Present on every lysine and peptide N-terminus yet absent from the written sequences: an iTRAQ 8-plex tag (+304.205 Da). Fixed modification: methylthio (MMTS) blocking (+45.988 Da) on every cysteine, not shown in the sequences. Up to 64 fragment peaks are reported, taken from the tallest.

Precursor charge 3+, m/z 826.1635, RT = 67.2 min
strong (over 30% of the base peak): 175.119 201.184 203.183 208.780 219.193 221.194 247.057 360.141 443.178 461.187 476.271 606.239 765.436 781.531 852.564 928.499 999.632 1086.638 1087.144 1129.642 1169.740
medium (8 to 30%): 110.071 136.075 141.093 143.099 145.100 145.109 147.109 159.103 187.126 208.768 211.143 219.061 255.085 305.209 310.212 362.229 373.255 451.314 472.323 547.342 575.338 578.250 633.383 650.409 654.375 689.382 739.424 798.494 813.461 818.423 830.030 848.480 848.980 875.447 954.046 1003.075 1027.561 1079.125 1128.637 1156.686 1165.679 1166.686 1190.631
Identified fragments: 175.119 y1, 373.255 y3, 472.323 y4, 781.531 y7, 852.564 y8, 999.632 y9, 1169.740 y11, 830.030 y13(2+), 362.229 b1, 476.271 b2, 575.338 b3, 689.382 b4, 818.423 b5, 875.447 b6, 654.375 b7(2+), 739.424 b9(2+), 848.480 b11(2+), 1003.075 b14(2+), 547.342 a3, 310.212 internal-PLV, 305.209 intact tag, 848.980 b11(2+) isotope
Match: GNVNEGKGIFAPLVVVVR
P(correct): 0.99
Other possibilities: none close
PTMs: only the fixed ones | Calculated mass: 2475.4787 Da | Bond coverage: 13 of 17 | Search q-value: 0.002 | Precursor neutral mass: 2475.469 Da | Order not shown by the fragments: G8-I9, P12-V14

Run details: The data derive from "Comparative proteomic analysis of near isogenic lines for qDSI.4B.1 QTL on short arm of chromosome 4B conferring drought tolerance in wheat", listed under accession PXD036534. Species sampled: Triticum aestivum. Sample details: strain: near-isogenic line pair qDSI.4B.1-8; material: flag leaf; time: 7 days after anthesis; fraction: 8. Protein digestion was performed with trypsin. Spectrometer: Q Exactive HF.